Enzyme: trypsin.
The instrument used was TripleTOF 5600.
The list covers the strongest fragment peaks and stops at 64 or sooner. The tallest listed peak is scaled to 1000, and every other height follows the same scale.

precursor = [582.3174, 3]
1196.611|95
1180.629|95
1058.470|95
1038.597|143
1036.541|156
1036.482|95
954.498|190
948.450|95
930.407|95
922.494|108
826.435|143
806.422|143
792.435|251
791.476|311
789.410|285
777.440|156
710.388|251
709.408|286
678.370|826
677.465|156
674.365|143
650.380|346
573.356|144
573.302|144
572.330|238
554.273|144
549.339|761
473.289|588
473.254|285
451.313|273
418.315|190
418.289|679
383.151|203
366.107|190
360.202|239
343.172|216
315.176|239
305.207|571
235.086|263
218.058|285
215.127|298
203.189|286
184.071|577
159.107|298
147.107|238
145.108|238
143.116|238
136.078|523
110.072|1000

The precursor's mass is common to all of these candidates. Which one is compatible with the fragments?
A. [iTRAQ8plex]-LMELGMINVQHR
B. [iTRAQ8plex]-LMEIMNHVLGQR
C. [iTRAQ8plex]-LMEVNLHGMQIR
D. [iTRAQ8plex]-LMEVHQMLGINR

(B)
The number of matched b and y ions is 6 for A, 11 for B, 5 for C and 5 for D.

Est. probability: 99%
What each peak is:
y3	360.202
y4	473.289
y6	709.408
y8	954.498
y10	1196.611
b1	418.289
b2	549.339
b3	678.370
b4	791.476
b5	922.494
b6	1036.541
y3-17	343.172
y7-17	806.422
a3	650.380
internal MNH	383.151
imm. H	110.072